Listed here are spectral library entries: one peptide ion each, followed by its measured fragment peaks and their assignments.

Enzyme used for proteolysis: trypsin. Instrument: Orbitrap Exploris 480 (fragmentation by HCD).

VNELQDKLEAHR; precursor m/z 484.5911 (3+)
101.071 7 imm Q
102.055 7 imm E
110.071 6 imm H
129.102 28
130.086 7
136.075 11
143.118 42
147.113 15
169.097 12
171.113 17
175.119 23 y1
186.123 7 a2
197.092 13 b2-17
214.118 24 b2
215.141 6
216.098 6 internal NE-28
244.093 18 internal NE
282.642 6
312.181 8 y2
326.133 5 b3-17
343.161 8 b3
357.175 9 internal NEL
377.221 6 y6^2
378.681 4
383.215 19 y3
399.197 7
399.739 4
411.223 9
434.735 9 y7^2
475.248 7
478.915 5 precursor-17^3
489.759 16 y8-18^2
490.253 24 y8-17^2
498.765 17 y8^2
512.257 24 y4
537.241 4
553.247 11
555.309 34 y9^2
564.279 6
610.826 24 y10-18^2
619.827 51 y10^2
624.823 4
625.339 26 y5
659.332 8
659.825 6
667.848 5 y11-18^2
668.336 35 y11-17^2
676.849 100 y11^2
682.333 8
696.342 4
699.388 6
707.354 9
732.396 5
733.400 8
753.437 12 y6
796.394 7
797.393 17
798.373 8
798.453 8
820.436 5
821.441 6
868.463 21 y7
996.523 14 y8
1109.598 4 y9
Probability: 99%